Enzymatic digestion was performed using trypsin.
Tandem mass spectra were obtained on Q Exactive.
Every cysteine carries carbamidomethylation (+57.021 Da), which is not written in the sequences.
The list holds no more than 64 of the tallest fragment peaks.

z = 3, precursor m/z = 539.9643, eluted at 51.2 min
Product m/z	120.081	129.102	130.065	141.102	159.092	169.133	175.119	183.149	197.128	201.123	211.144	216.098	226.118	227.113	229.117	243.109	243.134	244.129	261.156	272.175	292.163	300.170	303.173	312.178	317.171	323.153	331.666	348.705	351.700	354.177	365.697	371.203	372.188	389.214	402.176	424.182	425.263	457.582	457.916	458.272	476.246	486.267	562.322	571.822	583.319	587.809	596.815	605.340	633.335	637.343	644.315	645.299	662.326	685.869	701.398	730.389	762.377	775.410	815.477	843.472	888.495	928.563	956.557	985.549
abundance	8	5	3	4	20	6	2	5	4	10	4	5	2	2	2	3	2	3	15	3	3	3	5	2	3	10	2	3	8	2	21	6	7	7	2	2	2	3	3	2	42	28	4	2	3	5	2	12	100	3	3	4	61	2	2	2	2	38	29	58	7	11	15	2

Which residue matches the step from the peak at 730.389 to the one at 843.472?
The peaks are 113.083 apart, matching leucine or isoleucine (L/I) with residue mass 113.084.

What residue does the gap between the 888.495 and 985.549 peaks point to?
Measured gap 97.054 versus residue mass 97.053: a match to proline (P).

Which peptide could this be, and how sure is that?
SRLEFPLLWSQNK (confidence 99%)

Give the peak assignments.
120.081 -> imm(F); 129.102 -> y1-H2O+; 159.092 -> imm(W); 183.149 -> internal PL-CO; 211.144 -> internal PL; 216.098 -> internal SQ; 227.113 -> b2-NH3+; 243.109 -> internal QN; 243.134 -> internal LE; 244.129 -> y2-NH3+; 261.156 -> y2+; 272.175 -> internal LW-CO; 300.170 -> internal LW; 317.171 -> b5++; 323.153 -> y5-NH3++; 331.666 -> y5++; 365.697 -> b6++; 371.203 -> y3-H2O+; 372.188 -> y3-NH3+; 389.214 -> y3+; 402.176 -> internal WSQ; 458.272 -> a4+; 476.246 -> y4+; 486.267 -> b4+; 571.822 -> b9++; 605.340 -> a5+; 633.335 -> b5+; 644.315 -> y5-H2O+; 645.299 -> y5-NH3+; 662.326 -> y5+; 730.389 -> b6+; 775.410 -> y6+; 815.477 -> a7+; 843.472 -> b7+; 888.495 -> y7+; 928.563 -> a8+; 956.557 -> b8+; 985.549 -> y8+